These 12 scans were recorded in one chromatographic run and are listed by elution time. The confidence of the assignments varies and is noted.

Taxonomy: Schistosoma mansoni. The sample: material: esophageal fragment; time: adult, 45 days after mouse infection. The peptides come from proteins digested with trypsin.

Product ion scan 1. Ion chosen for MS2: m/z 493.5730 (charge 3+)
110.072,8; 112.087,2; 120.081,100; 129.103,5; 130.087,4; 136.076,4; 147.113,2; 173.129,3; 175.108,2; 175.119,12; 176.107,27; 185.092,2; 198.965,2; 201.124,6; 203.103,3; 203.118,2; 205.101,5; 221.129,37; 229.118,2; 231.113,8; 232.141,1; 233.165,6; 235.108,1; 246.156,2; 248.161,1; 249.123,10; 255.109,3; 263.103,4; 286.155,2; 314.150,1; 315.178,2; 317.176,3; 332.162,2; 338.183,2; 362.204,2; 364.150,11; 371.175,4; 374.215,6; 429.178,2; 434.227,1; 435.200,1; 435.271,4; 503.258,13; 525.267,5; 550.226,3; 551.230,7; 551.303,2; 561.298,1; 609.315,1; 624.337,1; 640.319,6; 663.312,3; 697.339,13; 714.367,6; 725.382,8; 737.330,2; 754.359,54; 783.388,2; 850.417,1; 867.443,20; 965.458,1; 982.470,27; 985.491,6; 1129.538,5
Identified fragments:
m/z 175.119: y1
m/z 246.156: y2
m/z 374.215: y3
m/z 503.258: y4
m/z 640.319: y5
m/z 697.339: y6
m/z 754.359: y7
m/z 867.443: y8
m/z 434.227: y8++
m/z 982.470: y9
m/z 1129.538: y10
m/z 249.123: b2
m/z 737.330: y7-NH3
m/z 850.417: y8-NH3
m/z 231.113: b2-H2O
m/z 332.162: b3-H2O
m/z 221.129: a2
m/z 175.108: int(TT-CO)
m/z 185.092: int(TT-H2O)
m/z 201.124: int(DL-CO)
m/z 203.103: int(TT)
m/z 229.118: int(DL)
m/z 235.108: int(FD-CO)
m/z 263.103: int(FD)
m/z 364.150: int(TFD)
m/z 110.072: Imm-H
m/z 112.087: Imm-R-NH3
m/z 120.081: Imm-F
Best hit: FTTFDLGGHEQAR
Probability: 99%
Not ruled out: none close
Theoretical neutral mass: 1477.6950 Da | Backbone bonds with an ion: 11 of 12 | Source protein: small monomeric GTPase (G4V709) | Location: 71-83 | Residues whose order the peaks leave open: F1-T2

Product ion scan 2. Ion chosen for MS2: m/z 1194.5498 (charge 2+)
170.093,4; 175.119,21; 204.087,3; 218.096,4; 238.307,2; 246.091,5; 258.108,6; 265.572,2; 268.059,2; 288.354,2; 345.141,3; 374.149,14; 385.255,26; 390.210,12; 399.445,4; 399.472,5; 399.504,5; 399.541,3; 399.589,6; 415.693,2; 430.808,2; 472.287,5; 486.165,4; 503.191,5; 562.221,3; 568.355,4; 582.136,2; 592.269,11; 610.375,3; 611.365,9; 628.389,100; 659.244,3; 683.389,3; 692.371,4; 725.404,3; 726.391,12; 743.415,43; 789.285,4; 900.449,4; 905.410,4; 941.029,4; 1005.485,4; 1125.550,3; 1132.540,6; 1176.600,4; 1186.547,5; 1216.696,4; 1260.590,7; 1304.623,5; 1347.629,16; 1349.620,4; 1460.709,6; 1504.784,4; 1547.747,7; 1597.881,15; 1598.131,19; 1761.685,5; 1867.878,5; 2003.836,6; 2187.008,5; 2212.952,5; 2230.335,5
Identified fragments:
m/z 175.119: y1
m/z 385.255: y3
m/z 628.389: y5
m/z 743.415: y6
m/z 246.091: b2
m/z 374.149: b3
m/z 503.191: b4
m/z 2003.836: b18
m/z 610.375: y5-H2O
m/z 611.365: y5-NH3
m/z 725.404: y6-H2O
m/z 726.391: y6-NH3
m/z 1132.540: y9-NH3
m/z 1260.590: y11-NH3
m/z 1347.629: y12-NH3
m/z 1460.709: y13-NH3
m/z 1547.747: y14-NH3
m/z 1867.878: y17-H2O
m/z 486.165: b4-NH3
m/z 659.244: b6-H2O
m/z 218.096: a2
m/z 258.108: int(QE)
m/z 345.141: int(QES)
Best hit: NMQESSFSLSGAQYDDSRPIR
Probability: 90%
Not ruled out: none close
Theoretical neutral mass: 2387.0812 Da | Backbone bonds with an ion: 7 of 20 | Source protein: dihydropyrimidinase (G4VES1) | Location: 550-570 | Residues whose order the peaks leave open: N1-M2, S5-D15, S17-R18, P19-I20

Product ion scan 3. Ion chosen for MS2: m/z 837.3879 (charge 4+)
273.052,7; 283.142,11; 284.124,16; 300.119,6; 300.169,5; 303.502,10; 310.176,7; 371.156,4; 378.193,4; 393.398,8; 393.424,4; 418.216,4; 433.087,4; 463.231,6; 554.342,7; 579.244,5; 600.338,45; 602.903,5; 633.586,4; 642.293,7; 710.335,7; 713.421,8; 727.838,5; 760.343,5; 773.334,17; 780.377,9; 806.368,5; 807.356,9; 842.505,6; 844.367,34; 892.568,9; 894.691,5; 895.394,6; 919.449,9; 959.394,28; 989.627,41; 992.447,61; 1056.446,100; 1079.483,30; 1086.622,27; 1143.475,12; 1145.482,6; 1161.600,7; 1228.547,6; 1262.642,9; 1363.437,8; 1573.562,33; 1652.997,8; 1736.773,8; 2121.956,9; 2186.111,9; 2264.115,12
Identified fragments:
m/z 310.176: y2
m/z 642.293: y5
m/z 773.334: y6
m/z 844.367: y7
m/z 959.394: y8
m/z 1056.446: y9
m/z 1143.475: y10
m/z 300.169: b3
m/z 463.231: b4
m/z 806.368: b7
m/z 895.394: y8-CH4SO
m/z 992.447: y9-CH4SO
m/z 1079.483: y10-CH4SO
m/z 807.356: y14-NH3++
m/z 283.142: b3-NH3
m/z 284.124: int(PDA)
m/z 300.119: int(SPD)
m/z 371.156: int(SPDA)
Best hit: NGKYDLDFKNPHSAESTWLSPDAMANM[Oxidation]YK
Probability: 85%
Not ruled out: none of these [15%]
Theoretical neutral mass: 3345.5071 Da | Backbone bonds with an ion: 10 of 28 | Residues whose order the peaks leave open: N1-K3, D5-D7, F8-L19, A25-M27, Y28-K29

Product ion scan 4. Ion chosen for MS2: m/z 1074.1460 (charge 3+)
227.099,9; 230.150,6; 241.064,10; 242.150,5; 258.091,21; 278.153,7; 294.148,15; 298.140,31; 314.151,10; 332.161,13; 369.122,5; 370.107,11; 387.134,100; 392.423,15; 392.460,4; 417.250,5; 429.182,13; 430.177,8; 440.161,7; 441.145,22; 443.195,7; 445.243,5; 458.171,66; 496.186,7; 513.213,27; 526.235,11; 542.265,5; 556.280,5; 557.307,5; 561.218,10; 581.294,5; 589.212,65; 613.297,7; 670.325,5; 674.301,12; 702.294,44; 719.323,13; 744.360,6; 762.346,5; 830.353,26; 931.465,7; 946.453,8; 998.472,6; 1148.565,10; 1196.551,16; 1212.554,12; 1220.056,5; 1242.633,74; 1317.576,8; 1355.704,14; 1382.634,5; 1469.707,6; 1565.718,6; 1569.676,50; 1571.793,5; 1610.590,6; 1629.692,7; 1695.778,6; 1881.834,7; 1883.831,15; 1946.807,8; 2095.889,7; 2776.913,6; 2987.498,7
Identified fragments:
m/z 294.148: y2
m/z 581.294: y5
m/z 744.360: y6
m/z 946.453: y8
m/z 1212.554: y10
m/z 1469.707: y13
m/z 1946.807: y17
m/z 258.091: b2
m/z 387.134: b3
m/z 458.171: b4
m/z 589.212: b5
m/z 702.294: b6
m/z 830.353: b7
m/z 230.150: y2-CH4SO
m/z 1148.565: y10-CH4SO
m/z 1565.718: y14-CH4SO
m/z 369.122: b3-H2O
m/z 440.161: b4-H2O
m/z 430.177: a4
m/z 561.218: a5
m/z 674.301: a6
m/z 242.150: int(LQ)
m/z 298.140: int(PEA)
m/z 314.151: int(PSF-H2O)
m/z 332.161: int(PSF)
m/z 429.182: int(PEAM)
m/z 445.243: int(PSFL)
m/z 542.265: int(PEAML)
m/z 670.325: int(PEAMLQ)
Best hit: C[Carbamidomethyl]PEAMLQPSFLGMEC[Carbamidomethyl]SGIHETTYSSIM[Oxidation]K
Probability: 90%
Not ruled out: none close
Theoretical neutral mass: 3219.4055 Da | Backbone bonds with an ion: 13 of 27 | Source protein: Actin (A0A3Q0KUT3) | Location: 258-285 | Residues whose order the peaks leave open: C1-P2, P8-L11, G12-C15, S16-I18, H19-E20, S24-I26, M27-K28

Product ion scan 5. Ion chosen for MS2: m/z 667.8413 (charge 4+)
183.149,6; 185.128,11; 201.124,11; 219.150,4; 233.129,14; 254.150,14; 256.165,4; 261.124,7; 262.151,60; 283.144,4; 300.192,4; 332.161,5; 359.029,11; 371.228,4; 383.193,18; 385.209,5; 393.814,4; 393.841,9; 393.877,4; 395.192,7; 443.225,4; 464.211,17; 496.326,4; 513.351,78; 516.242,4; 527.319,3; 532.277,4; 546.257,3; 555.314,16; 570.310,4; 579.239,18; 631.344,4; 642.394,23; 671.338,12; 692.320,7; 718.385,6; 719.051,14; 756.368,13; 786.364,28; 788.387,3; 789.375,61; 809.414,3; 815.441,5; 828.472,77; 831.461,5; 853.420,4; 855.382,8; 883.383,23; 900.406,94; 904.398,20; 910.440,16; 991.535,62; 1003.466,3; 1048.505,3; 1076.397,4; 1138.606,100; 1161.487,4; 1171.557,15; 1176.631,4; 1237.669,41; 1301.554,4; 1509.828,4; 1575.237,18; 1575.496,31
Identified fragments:
m/z 513.351: y4
m/z 642.394: y5
m/z 828.472: y6
m/z 991.535: y7
m/z 1138.606: y8
m/z 1237.669: y9
m/z 443.225: b4
m/z 671.338: b6
m/z 786.364: b7
m/z 900.406: b8
m/z 496.326: y4-NH3
m/z 1048.505: y17-NH3++
m/z 883.383: b8-NH3
m/z 1301.554: b12-NH3
m/z 201.124: int(SL)
m/z 233.129: int(PY-CO)
m/z 261.124: int(PY)
m/z 300.192: int(SLV)
m/z 332.161: int(PYA)
m/z 371.228: int(ASLV)
m/z 532.277: int(PYASL)
m/z 631.344: int(PYASLV)
Best hit: KGQELDDNPYASLVFYWEPLKR
Probability: 90%
Not ruled out: none close
Theoretical neutral mass: 2667.3333 Da | Backbone bonds with an ion: 10 of 21 | Residues whose order the peaks leave open: K1-E4, L5-D6, P9-L13, P19-R22

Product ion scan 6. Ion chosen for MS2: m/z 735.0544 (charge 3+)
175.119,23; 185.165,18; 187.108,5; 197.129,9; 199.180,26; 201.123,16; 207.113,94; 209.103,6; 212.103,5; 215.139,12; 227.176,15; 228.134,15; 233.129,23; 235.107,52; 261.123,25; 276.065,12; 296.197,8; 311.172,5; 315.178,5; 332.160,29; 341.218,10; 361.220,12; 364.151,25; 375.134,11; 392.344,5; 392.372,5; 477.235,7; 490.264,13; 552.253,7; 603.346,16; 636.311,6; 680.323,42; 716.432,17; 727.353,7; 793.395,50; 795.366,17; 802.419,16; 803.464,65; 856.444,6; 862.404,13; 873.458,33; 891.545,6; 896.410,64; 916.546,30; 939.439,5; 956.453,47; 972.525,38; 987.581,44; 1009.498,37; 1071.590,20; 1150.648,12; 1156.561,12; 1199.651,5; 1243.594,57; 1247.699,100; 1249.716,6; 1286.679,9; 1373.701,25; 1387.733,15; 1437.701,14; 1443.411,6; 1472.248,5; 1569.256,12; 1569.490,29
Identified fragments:
m/z 175.119: y1
m/z 361.220: y3
m/z 490.264: y4
m/z 603.346: y5
m/z 716.432: y6
m/z 803.464: y7
m/z 916.546: y8
m/z 987.581: y9
m/z 1150.648: y10
m/z 1247.699: y11
m/z 209.103: b2
m/z 552.253: b5
m/z 793.395: b7
m/z 956.453: b8
m/z 939.439: b8-NH3
m/z 332.160: int(PYA)
Best hit: AHQTNQLYPYAISLIESVR
Probability: 99%
Not ruled out: none close
Theoretical neutral mass: 2202.1433 Da | Backbone bonds with an ion: 13 of 18 | Residues whose order the peaks leave open: A1-H2, Q3-N5, Q6-L7, S17-V18
Likely interfering peptide: SFEIVQITSQVVAGTNHFVK, charge 3, m/z 735.40; its peaks: b2 235.107, b3 364.151, b4 477.235, y7 802.419, y8 873.458, y9 972.525, y10 1071.590, y11 1199.651, y12 1286.679, y13 1387.733

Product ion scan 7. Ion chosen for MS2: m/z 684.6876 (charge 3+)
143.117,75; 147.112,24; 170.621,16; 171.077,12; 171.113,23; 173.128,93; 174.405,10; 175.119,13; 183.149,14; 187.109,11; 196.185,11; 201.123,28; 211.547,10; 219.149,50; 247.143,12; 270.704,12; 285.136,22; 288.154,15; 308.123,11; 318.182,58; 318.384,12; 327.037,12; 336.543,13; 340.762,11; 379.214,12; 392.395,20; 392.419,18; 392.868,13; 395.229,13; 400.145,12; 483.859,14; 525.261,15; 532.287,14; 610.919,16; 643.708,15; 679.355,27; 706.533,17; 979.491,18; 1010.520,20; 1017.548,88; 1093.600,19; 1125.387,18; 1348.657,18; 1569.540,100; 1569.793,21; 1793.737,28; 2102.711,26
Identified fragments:
m/z 147.112: y1
m/z 395.229: y3
m/z 532.287: y4
m/z 679.355: y5
m/z 1017.548: y8
m/z 1348.657: y11
m/z 171.113: b2
m/z 318.182: b3
m/z 143.117: a2
m/z 288.154: int(SLS)
Best hit: GLFVSLSTDDPLQFHFTK
Probability: 90%
Not ruled out: none close
Theoretical neutral mass: 2051.0364 Da | Backbone bonds with an ion: 8 of 17 | Source protein: AMP deaminase (A0A5K4F3M5) | Location: 832-849 | Residues whose order the peaks leave open: G1-L2, V4-S7, T8-D10, P11-Q13, F16-T17

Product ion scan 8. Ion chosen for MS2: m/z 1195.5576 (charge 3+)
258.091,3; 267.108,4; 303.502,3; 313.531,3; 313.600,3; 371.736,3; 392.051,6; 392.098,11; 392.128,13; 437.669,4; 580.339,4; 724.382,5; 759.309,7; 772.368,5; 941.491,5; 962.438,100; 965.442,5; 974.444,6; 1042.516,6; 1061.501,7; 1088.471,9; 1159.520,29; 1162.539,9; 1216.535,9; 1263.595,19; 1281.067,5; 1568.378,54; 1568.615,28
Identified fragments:
m/z 962.438: y8
m/z 1061.501: y9
m/z 1162.539: y10
m/z 1263.595: y11
m/z 267.108: b2
m/z 772.368: b7
m/z 974.444: b9
m/z 1088.471: b10
m/z 1159.520: b11
m/z 1216.535: b12
m/z 258.091: int(PC[Carbamidomethyl])
m/z 759.309: int(PC[Carbamidomethyl]SWLD)
Best hit: HEAFSLSMANAGPNTNGSQFFITTVPC[Carbamidomethyl]SWLDGK
Probability: 90%
Not ruled out: none close
Theoretical neutral mass: 3583.6500 Da | Backbone bonds with an ion: 10 of 32 | Source protein: Peptidyl-prolyl cis-trans isomerase (Q26565) | Location: 90-122 | Residues whose order the peaks leave open: H1-E2, A3-S7, M8-A9, P13-I22, P26-K33

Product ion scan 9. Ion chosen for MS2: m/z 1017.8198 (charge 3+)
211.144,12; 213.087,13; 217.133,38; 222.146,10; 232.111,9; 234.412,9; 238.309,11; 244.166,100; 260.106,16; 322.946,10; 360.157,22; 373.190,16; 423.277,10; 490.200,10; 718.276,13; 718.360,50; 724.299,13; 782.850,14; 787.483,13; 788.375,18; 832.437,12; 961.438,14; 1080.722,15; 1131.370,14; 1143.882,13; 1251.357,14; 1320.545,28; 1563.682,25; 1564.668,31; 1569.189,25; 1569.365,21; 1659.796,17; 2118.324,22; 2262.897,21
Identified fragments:
m/z 244.166: y2
m/z 961.438: y7
m/z 1563.682: y12
m/z 260.106: b2
m/z 373.190: b3
m/z 832.437: b7
m/z 718.360: b6-NH3
m/z 232.111: a2
m/z 360.157: int(DPF)
Best hit: QMISKFPIVSIEDPFDQDDWETWPK
Probability: 90%
Not ruled out: none close
Theoretical neutral mass: 3050.4372 Da | Backbone bonds with an ion: 6 of 24 | Residues whose order the peaks leave open: Q1-M2, S4-P7, I8-D13, P14-D18, D19-W23, P24-K25

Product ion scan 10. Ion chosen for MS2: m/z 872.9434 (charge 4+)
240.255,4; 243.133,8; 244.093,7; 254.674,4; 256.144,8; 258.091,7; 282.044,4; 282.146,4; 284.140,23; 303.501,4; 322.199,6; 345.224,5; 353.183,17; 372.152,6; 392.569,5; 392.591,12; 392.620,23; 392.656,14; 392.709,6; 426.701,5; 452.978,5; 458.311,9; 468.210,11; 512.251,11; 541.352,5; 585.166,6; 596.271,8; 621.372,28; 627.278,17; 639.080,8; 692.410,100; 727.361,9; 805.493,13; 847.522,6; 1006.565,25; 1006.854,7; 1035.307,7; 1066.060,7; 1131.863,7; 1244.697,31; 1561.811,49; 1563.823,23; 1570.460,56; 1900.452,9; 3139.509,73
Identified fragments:
m/z 345.224: y3
m/z 458.311: y4
m/z 621.372: y5
m/z 692.410: y6
m/z 805.493: y7
m/z 1006.565: y9
m/z 1561.811: y14
m/z 243.133: b2
m/z 727.361: b6
m/z 353.183: b3-H2O
m/z 468.210: b4-H2O
m/z 596.271: b5-H2O
m/z 244.093: int(QD)
m/z 256.144: int(PW-CO)
m/z 258.091: int(PC[Carbamidomethyl])
m/z 284.140: int(PW)
m/z 372.152: int(QDQ)
m/z 512.251: int(PWLD)
m/z 627.278: int(PWLDD)
Best hit: ELQDQIPWLDDFEGIKPC[Carbamidomethyl]LNASNIAYIGLR
Probability: 90%
Not ruled out: none close
Theoretical neutral mass: 3487.7446 Da | Backbone bonds with an ion: 9 of 29 | Residues whose order the peaks leave open: E1-L2, Q3-I6, P7-K16, P17-A21, S22-N23, G28-R30

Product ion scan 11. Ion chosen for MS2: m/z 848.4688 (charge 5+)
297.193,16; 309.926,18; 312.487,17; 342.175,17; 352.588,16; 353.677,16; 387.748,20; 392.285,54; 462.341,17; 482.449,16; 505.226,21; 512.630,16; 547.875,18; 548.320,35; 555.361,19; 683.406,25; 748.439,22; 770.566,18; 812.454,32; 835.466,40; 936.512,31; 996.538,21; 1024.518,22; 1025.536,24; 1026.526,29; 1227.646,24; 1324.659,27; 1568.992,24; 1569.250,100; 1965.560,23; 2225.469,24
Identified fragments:
m/z 548.320: y4
m/z 748.439: y6
m/z 835.466: y7
m/z 936.512: y8
m/z 1324.659: y11
m/z 683.406: b7
m/z 812.454: b8
m/z 996.538: b20-NH3++
m/z 342.175: int(NNI)
Best hit: TGKPLSVELGPGIVNNIFDGIQRPLKGIC[Carbamidomethyl]DLTSSIYIPR
Probability: 60%
Not ruled out: none of these [40%]

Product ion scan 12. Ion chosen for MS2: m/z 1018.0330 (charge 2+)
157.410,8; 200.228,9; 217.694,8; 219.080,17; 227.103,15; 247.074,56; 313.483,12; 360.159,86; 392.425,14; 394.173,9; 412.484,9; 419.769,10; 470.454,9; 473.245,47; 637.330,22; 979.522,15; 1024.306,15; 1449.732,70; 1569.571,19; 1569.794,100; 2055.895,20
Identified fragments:
m/z 637.330: y6
m/z 979.522: y10
m/z 1449.732: y14
m/z 247.074: b2
m/z 360.159: b3
m/z 473.245: b4
m/z 219.080: a2
m/z 227.103: int(PE)
Best hit: DMIILPEMIGSVVGVYNGK
Probability: 90%
Not ruled out: none close
Theoretical neutral mass: 2034.0530 Da | Backbone bonds with an ion: 6 of 18 | Source protein: 40S ribosomal protein S15 (G4VJN9) | Location: 82-100 | Residues whose order the peaks leave open: D1-M2, P6-I9, G10-V13, G14-K19